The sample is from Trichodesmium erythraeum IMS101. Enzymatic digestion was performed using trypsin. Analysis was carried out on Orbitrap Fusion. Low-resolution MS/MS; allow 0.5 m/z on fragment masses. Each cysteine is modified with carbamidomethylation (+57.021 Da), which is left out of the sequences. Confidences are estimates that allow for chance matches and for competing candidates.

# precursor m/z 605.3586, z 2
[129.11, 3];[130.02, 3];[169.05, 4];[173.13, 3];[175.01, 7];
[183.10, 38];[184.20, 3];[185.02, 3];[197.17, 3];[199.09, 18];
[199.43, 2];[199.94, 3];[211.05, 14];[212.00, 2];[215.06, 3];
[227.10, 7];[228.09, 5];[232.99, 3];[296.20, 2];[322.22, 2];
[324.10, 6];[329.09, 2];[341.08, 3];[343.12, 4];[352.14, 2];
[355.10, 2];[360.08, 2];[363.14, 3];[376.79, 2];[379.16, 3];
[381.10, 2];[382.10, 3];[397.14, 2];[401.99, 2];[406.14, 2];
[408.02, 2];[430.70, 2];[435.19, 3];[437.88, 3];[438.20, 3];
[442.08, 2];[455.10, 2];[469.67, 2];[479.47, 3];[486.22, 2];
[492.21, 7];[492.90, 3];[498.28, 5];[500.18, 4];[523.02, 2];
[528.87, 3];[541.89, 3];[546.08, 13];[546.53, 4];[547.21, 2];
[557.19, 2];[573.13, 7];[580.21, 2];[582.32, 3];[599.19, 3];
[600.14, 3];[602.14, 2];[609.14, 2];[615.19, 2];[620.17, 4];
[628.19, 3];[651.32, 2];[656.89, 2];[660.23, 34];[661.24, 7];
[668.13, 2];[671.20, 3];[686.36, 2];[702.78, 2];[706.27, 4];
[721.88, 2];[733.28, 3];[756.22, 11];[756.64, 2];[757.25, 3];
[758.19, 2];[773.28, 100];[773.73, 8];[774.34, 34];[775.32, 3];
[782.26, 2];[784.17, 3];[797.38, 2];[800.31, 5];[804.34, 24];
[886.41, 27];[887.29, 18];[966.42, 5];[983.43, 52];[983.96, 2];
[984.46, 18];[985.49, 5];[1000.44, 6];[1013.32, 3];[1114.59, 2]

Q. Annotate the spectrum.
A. {"y1": 175.01, "y3": 360.08, "y4": 546.08, "y5": 660.23, "y6": 773.28, "y7": 886.41, "y8": 983.43, "b2": 227.10, "b3": 324.10, "y3-NH3": 343.12, "y6-NH3": 756.22, "y8-NH3": 966.42, "a2": 199.09, "a3": 296.20, "y5 isotope": 661.24, "y7 isotope": 887.29}

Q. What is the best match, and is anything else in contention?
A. ILPILNWNAR
Reliability: very high

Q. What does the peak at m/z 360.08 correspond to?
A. m/z 360.08: y3, the last 3 residues (NAR), charge 1+.